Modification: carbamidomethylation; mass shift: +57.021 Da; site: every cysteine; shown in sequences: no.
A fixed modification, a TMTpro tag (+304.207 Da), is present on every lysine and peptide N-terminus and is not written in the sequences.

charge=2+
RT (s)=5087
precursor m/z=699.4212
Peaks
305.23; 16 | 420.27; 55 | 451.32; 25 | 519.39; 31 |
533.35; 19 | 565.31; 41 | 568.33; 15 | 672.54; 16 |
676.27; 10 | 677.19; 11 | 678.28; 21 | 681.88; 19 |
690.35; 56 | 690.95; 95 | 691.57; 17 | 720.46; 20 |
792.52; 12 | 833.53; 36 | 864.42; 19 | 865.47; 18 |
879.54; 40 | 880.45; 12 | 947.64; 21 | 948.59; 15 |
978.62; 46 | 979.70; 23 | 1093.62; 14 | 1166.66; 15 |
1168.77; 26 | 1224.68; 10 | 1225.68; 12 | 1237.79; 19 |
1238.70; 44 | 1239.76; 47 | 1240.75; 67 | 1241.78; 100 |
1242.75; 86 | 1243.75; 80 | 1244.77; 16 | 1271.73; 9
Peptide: DVSNLNK
Confidence: firm
Elemental formula: C48[13C]14H106N12[15N]4O19 | Calculated mass: 1396.8171 Da | Precursor mass error: +7.7 ppm | Bond coverage: 6 of 6 | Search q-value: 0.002 | Source protein: Progesterone-induced-blocking factor 1 (PIBF1, Q8WXW3) | Residues: 653-659
Interpreted peaks: y1 451.32, y2 565.31, y4 792.52, y5 879.54, y6 978.62, b1 420.27, b2 519.39, b4 720.46, b5 833.53, b6 947.64, parent-H2O 2+ 690.35, y5 iso1 880.45, b6 iso1 948.59, y6 iso1 979.70

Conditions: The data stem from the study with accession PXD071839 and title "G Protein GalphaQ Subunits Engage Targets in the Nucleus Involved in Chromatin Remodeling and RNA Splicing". Sample origin: Homo sapiens. Sample details: strain: HEK293A; material: cells; extract: streptavidin pulldown of biotinylated proteins; multiplexed conditions: Galphaq(Q209L)-TurboID, Galphaq(wild type)-TurboID, TurboID-CaaX control. Proteolysis: trypsin. These are CID spectra acquired on Orbitrap Fusion. The fragment scans are low resolution (about ±0.5 m/z).